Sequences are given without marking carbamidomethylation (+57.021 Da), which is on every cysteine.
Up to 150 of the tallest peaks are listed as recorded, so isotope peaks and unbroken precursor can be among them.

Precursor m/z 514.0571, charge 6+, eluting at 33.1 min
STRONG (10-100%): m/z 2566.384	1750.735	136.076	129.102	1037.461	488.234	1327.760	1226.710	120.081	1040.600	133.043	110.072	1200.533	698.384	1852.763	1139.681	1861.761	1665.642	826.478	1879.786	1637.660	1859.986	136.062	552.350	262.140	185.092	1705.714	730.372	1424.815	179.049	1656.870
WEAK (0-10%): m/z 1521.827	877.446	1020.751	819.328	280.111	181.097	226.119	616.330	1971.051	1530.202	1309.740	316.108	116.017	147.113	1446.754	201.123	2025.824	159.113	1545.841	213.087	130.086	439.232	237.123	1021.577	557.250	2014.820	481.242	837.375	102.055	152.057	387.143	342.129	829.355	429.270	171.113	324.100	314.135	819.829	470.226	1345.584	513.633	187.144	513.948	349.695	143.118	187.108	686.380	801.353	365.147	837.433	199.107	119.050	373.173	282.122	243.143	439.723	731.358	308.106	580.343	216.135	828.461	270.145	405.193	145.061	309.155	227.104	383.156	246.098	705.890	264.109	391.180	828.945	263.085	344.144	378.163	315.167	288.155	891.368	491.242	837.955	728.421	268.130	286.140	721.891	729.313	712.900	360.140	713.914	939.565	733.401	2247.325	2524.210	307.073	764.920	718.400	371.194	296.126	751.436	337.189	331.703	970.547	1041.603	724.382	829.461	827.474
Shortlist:
1. GSHFDRHYCGKCCLTYCFNKPEDK (99%)
Modifications: only the fixed ones
Molecular formula: C131H191N39O40S4
Intensity explained: 33%
Cleavages seen: 13 of 23
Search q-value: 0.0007
Protein: Ubiquitin-ribosomal protein eS31 fusion protein (Rps27a, P62983)
Order not fixed by the main ion series: G1-S2, F4-H7, Y8-K11, L14-T15, Y16-C17
Matched peaks: {"147.113": "y1", "262.140": "y2", "391.180": "y3", "488.234": "y4", "616.330": "y5", "730.372": "y6", "877.446": "y7", "1200.533": "y9", "145.061": "b2", "282.122": "b3", "837.375": "b7", "1345.584": "b11", "1665.642": "b13", "1879.786": "b15", "129.102": "y1-H2O", "130.086": "y1-NH3", "373.173": "y3-H2O", "470.226": "y4-H2O", "264.109": "b3-H2O", "1861.761": "b15-H2O", "2025.824": "b16-NH3", "1637.660": "a13", "342.129": "int(PED)", "102.055": "immonium E", "110.072": "immonium H", "120.081": "immonium F", "133.043": "immonium C(cam)", "136.076": "immonium Y"}

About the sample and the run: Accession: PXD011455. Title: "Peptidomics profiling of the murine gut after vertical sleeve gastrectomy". Organism of origin: Mus musculus. Sample conditions: extract: 80% acetonitrile supernatant, HLB solid phase extraction, reduced and alkylated peptides. The experiment did not involve protease digestion of the sample. Acquisition was done on Q Exactive.